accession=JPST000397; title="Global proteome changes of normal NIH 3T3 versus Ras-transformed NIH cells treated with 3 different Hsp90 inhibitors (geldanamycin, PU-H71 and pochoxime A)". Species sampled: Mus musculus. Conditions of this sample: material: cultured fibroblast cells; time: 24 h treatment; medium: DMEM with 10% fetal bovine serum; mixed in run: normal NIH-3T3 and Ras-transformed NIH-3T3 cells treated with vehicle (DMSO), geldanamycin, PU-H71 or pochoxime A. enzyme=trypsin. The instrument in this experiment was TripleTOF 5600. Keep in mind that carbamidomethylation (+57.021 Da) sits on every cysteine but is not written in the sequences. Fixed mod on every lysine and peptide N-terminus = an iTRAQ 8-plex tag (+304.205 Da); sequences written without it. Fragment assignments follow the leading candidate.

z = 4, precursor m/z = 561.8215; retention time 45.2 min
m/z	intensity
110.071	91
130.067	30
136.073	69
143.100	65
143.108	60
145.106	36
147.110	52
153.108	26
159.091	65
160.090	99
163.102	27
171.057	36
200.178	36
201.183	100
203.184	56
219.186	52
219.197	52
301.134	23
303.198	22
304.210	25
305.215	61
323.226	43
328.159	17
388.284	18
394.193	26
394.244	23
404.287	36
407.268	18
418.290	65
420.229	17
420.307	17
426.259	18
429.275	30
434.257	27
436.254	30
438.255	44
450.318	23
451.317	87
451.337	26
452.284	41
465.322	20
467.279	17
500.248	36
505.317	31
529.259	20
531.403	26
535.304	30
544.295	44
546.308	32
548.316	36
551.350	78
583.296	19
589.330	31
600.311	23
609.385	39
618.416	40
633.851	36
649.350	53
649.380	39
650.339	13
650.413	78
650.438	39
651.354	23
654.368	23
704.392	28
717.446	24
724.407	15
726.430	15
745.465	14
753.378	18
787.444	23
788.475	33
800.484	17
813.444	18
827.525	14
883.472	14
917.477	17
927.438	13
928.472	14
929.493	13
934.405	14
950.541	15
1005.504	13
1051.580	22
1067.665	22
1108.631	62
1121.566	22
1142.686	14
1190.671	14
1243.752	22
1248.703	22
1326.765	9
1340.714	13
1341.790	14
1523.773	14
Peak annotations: immonium H 110.071 | immonium Y 136.073 | immonium W 159.091 | cleaved tag 305.215 | b(4)++ 394.244 | b(1)+ 404.287 | y(1)+ 451.317 | y(6)-NH3++ 467.279 | b(2)+ 551.350 | y(3)+ 609.385 | b(3)+ 650.413 | b(9)++ 704.392 | y(4)+ 724.407 | b(5)+ 950.541 | b(6)+ 1051.580 | b(7)+ 1108.631
Candidates, best first:
1) VFVHYTGWLLDGTK [0.99]
Modified residues: only the fixed ones
Calculated mass: 2243.2564 Da
Error: +0.2 ppm
Explained intensity: 25%
Backbone bonds with an ion: 11 of 13
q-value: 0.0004
Protein: Peptidyl-prolyl cis-trans isomerase FKBP4 (Fkbp4, P30416)
Organism: Mus musculus
Neutral mass: 2243.257 Da
Order taken from the database: W8-L9, G12-T13